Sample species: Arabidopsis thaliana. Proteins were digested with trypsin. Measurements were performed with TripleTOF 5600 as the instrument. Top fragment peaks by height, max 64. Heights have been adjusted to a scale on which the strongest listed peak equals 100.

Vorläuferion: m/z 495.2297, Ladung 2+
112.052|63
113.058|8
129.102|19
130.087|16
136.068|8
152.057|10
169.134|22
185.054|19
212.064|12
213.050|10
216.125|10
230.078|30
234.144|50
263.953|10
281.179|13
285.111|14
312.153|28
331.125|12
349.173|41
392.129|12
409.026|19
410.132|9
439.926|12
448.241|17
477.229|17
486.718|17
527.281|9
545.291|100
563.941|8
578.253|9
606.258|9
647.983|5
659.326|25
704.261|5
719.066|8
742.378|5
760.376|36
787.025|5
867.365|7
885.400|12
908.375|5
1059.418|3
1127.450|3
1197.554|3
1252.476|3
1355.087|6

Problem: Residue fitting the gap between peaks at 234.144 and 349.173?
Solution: The gap equals 115.029 and corresponds to aspartate (D), which has a residue mass of 115.027.

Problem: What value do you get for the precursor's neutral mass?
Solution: 988.445 Da, obtained as 2 × (m/z − 1.00728).

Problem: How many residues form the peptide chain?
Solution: 9 amino acid residues.

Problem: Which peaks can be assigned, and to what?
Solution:
m/z 129.10: y1-H2O
m/z 130.09: y1-NH3
m/z 212.06: b2-H2O
m/z 213.05: b2-NH3
m/z 230.08: b2
m/z 234.14: y2
m/z 312.15: internal PVD
m/z 331.13: b3
m/z 349.17: y3
m/z 448.24: y4
m/z 486.72: p-NH3^2+
m/z 527.28: y5-H2O
m/z 545.29: y5
m/z 659.33: y6
m/z 742.38: y7-H2O
m/z 760.38: y7

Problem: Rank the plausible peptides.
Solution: DNTNPVDSK
Estimated confidence: 99%
Competing matches: none close

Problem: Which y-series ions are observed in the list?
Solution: y2, y3, y4, y5, y6 and y7.